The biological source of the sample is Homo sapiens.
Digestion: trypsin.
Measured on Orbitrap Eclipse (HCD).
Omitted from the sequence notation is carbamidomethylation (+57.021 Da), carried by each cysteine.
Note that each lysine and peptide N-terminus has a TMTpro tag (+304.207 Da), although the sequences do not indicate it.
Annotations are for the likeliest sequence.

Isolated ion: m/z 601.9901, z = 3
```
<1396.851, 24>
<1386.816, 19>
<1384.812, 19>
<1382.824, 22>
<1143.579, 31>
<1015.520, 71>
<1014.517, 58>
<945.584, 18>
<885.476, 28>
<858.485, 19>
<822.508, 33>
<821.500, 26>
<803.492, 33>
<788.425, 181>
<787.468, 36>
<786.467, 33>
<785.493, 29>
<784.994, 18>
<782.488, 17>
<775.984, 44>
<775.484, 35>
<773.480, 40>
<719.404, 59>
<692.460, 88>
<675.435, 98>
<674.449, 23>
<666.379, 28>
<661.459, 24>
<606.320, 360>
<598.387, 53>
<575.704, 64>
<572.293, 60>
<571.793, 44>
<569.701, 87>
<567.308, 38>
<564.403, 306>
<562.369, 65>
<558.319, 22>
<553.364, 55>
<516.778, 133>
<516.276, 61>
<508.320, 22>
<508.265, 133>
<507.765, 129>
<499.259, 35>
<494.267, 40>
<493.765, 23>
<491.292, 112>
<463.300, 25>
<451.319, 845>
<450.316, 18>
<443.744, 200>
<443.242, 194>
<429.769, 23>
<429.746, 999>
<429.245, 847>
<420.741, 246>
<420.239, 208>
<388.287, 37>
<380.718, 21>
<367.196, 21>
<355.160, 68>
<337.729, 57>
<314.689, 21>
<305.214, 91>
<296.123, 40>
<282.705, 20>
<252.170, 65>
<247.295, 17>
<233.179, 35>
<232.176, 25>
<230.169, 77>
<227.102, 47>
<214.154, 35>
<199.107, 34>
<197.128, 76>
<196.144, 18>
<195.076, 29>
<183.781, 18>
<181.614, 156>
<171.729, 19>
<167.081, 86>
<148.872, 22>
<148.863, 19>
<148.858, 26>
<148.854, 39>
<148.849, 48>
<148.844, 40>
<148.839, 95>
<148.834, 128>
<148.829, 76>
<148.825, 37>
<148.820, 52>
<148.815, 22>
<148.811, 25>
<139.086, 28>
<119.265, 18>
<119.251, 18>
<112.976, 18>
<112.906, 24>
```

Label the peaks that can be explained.
451.32 = y1, 564.40 = y2, 282.71 = y2^2, 692.46 = y3, 821.50 = y4, 491.29 = b1, 606.32 = b2, 719.40 = b3, 674.45 = y3-H2O, 675.44 = y3-NH3, 803.49 = y4-H2O, 788.43 = b4-H3PO4, 885.48 = b5-H3PO4, 1014.52 = b6-H3PO4, 463.30 = a1, 355.16 = int PEQ, 305.21 = tag ion, 1015.52 = b6-H3PO4 13C

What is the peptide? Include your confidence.
1. WDLS[Phospho]PEQIK	99%

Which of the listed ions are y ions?
y1, y2, y3 and y4.

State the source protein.
Neurolysin, mitochondrial (NLN, Q9BYT8), residues 50 to 58.

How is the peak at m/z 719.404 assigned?
Assignment for m/z 719.404: b3, i.e. the first 3 residues (WDL), charge 1+.

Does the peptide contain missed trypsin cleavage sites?
Zero missed sites.